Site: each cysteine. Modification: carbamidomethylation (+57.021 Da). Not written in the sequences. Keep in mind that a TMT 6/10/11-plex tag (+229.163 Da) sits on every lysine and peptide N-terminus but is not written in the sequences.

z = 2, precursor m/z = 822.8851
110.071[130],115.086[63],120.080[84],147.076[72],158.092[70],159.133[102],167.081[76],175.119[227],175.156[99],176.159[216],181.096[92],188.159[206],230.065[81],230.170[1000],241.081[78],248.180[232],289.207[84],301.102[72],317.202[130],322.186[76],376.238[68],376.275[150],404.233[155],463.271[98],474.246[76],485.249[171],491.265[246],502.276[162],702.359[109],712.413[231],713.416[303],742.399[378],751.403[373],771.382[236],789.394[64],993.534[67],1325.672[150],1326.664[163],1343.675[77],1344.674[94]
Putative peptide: SSSPNS[Phospho]PLPM[Oxidation]FR
Confidence in the match: secure, 99%
Share of listed intensity explained: 45%
Bonds covered: 6 of 11
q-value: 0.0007
Taxon: Homo sapiens
Residues whose order the peaks leave open: P4-N5, S6-M10
Peak assignments: [(175.119, "y1+"), (322.186, "y2+"), (317.202, "b1+"), (404.233, "b2+"), (491.265, "b3+"), (702.359, "b5+"), (158.092, "y1-NH3+"), (502.276, "y4-CH4SO+"), (712.413, "y6-CH4SO+"), (771.382, "b6-H3PO4+"), (289.207, "a1+"), (376.238, "a2+"), (463.271, "a3+"), (120.080, "imm(F)"), (230.170, "intact tag")]

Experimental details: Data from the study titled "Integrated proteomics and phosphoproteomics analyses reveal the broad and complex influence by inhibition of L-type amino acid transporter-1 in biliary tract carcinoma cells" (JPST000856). This sample is of Homo sapiens origin. Sample conditions: strain: KKU-100; material: biliary tract cancer cells; extract: IMAC phosphopeptide enrichment. The proteins underwent trypsin digestion. Instrument = Q Exactive.